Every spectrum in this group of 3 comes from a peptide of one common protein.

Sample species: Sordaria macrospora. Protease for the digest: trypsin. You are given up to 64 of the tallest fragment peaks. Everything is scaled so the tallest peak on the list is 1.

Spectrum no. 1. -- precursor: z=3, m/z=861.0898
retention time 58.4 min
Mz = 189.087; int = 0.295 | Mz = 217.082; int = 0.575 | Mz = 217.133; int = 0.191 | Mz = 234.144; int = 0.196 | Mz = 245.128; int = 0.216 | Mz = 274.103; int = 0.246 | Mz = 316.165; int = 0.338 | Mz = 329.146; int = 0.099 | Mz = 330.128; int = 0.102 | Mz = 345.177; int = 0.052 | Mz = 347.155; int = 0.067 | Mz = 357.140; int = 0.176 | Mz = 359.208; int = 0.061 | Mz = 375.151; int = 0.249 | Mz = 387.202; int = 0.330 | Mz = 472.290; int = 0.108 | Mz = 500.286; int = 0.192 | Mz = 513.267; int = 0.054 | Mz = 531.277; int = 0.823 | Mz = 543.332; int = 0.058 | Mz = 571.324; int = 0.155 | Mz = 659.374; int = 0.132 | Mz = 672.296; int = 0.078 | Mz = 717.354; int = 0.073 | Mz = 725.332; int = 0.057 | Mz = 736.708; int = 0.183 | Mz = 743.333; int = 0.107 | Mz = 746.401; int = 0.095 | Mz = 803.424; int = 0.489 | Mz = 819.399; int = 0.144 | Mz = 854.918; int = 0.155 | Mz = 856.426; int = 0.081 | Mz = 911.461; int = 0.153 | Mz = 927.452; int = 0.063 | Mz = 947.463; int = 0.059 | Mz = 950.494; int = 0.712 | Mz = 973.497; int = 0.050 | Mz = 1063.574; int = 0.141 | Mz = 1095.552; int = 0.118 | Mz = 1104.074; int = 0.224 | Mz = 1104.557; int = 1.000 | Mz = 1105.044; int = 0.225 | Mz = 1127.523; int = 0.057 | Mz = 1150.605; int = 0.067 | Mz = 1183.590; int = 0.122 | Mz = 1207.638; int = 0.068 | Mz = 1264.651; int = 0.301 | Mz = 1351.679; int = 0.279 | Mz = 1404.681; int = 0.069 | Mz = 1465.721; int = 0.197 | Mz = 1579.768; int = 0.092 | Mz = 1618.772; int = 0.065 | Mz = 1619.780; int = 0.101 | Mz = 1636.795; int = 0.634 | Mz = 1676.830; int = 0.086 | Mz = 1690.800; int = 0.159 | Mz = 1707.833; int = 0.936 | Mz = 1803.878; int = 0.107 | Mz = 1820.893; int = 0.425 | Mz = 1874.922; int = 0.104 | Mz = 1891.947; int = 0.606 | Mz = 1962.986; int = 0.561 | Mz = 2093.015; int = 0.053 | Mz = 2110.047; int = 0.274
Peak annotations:
234.144: y2
531.277: y5
659.374: y6
746.401: y7
803.424: y8
950.494: y9
1063.574: y10
1150.605: y11
1207.638: y12
1264.651: y13
1351.679: y14
1465.721: y15
1579.768: y16
1636.795: y17
1707.833: y18
1820.893: y19
1891.947: y20
1962.986: y21
2110.047: y22
217.082: b2
274.103: b3
375.151: b4
345.177: y3-H2O
513.267: y5-H2O
1618.772: y17-H2O
1619.780: y17-NH3
1690.800: y18-NH3
1803.878: y19-NH3
1874.922: y20-NH3
2093.015: y22-NH3
1095.552: y23-NH3 2+
357.140: b4-H2O
672.296: b7-H2O
743.333: b8-H2O
856.426: b9-H2O
927.452: b10-H2O
189.087: a2
347.155: a4
217.133: PF-CO internal
245.128: PF internal
316.165: PFA internal
387.202: PFAA internal
500.286: PFAAL internal
571.324: PFAALA internal
Top candidate: SEGTPFAALAGNNSGGSIFGSKPAESK, high

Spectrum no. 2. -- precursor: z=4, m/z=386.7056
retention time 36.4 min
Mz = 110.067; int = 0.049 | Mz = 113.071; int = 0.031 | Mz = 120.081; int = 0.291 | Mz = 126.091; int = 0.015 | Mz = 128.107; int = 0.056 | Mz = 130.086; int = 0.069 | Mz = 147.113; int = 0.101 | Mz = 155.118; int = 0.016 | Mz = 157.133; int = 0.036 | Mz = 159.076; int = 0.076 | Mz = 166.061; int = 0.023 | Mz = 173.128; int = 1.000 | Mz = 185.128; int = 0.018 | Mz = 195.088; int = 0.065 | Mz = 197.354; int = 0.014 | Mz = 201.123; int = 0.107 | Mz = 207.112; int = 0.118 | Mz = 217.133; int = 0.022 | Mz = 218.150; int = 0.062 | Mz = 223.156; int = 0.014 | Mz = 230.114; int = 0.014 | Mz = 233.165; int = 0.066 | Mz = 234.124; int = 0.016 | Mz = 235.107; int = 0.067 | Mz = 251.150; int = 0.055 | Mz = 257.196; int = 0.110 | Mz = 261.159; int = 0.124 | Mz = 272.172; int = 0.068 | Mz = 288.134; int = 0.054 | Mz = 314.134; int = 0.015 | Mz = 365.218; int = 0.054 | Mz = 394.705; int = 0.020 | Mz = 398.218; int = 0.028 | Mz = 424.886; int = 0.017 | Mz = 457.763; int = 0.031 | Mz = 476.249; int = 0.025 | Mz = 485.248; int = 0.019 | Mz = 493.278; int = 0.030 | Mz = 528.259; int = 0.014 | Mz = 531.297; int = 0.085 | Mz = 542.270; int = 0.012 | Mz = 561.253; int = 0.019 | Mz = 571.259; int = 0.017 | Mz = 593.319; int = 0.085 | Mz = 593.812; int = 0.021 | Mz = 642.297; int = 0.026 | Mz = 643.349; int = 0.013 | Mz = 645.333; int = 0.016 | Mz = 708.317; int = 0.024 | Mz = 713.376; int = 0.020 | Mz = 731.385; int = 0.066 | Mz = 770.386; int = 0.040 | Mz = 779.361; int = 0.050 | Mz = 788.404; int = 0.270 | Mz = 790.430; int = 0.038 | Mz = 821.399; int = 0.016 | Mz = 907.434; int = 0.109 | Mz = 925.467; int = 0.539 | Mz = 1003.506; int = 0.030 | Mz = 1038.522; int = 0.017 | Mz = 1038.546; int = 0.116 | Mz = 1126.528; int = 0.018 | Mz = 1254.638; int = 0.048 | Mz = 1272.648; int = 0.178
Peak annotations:
147.113: y1
218.150: y2
365.218: y3
493.278: y4
731.385: y6
788.404: y7
394.705: y7 2+
925.467: y8
1038.546: y9
1272.648: y11
424.886: y11 3+
201.123: b2
130.086: y1-NH3
476.249: y4-NH3
713.376: y6-H2O
770.386: y7-H2O
1254.638: y11-H2O
173.128: a2
157.133: LA-CO internal
159.076: AS internal
185.128: LA internal
195.088: HG internal
207.112: SF-CO internal
223.156: IH-CO internal
230.114: TQ internal
233.165: FI-CO internal
235.107: SF internal
251.150: IH internal
261.159: FI internal
398.218: FIH internal
485.248: SFIH internal
120.081: imm(F)
Top candidate: SLASFIHGHTQFAK, high

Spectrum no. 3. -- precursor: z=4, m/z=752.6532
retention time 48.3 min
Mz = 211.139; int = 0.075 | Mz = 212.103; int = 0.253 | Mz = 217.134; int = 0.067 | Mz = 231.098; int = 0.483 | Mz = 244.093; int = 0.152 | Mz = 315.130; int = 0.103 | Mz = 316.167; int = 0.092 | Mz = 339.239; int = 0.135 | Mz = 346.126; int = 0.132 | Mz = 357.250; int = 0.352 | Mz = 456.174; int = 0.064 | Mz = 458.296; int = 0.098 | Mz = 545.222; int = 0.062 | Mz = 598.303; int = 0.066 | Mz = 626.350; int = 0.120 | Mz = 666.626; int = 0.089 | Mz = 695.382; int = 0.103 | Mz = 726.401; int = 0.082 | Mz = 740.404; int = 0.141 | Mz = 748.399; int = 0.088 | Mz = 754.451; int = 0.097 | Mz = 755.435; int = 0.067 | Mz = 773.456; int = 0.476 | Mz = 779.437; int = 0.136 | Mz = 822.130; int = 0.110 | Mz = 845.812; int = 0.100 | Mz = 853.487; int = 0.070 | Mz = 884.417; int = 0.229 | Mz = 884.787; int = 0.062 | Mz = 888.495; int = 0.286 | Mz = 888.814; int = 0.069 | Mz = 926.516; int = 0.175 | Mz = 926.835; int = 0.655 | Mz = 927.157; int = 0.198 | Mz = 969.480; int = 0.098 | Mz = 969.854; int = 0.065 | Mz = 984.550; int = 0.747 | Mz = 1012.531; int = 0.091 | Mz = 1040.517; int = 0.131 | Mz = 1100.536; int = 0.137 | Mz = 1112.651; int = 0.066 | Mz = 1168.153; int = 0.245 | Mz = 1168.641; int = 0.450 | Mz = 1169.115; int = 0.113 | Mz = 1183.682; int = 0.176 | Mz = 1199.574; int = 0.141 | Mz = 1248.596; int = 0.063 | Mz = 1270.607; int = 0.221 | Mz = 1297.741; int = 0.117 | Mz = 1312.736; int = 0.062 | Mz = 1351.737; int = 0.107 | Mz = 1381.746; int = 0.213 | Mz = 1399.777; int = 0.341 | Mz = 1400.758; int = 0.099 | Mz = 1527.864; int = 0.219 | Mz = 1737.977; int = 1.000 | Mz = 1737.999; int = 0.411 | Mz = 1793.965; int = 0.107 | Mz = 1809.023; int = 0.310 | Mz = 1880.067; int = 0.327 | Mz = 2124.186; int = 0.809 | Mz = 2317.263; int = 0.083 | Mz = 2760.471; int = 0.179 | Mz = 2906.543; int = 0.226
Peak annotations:
357.250: y3
458.296: y4
773.456: y7
984.550: y9
1112.651: y10
1183.682: y11
1312.736: y12
1399.777: y13
1527.864: y14
1737.999: y16
1809.023: y17
1880.067: y18
2124.186: y20
1168.153: y22 2+
926.516: y27 3+
2906.543: y28
231.098: b2
346.126: b3
545.222: b6
884.417: b9
1199.574: b12
1270.607: b13
1012.531: b20 2+
339.239: y3-H2O
755.435: y7-H2O
1381.746: y13-H2O
2317.263: y22-H2O
2760.471: y27-NH3
456.174: b5-H2O
748.399: p-NH3 4+
212.103: PN internal
244.093: DGA internal
315.130: DGAA internal
316.167: PFA internal
598.303: PNPFAA internal
626.350: PLKSEA internal
Top candidate: TEDGAAKPNPFAAPLKSEAKPNPFATPLK, high

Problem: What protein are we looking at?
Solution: Nucleoporin Nup159/Nup146 N-terminal domain-containing protein (SMACR_04904, A0A8S8ZPS7).

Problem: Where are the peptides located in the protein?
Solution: SEGTPFAALAGNNSGGSIFGSKPAESK (595-621), TEDGAAKPNPFAAPLKSEAKPNPFATPLK (769-797), SLASFIHGHTQFAK (1185-1198).

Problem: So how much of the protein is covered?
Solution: They cover 5% of the protein, 70 of its 1494 residues.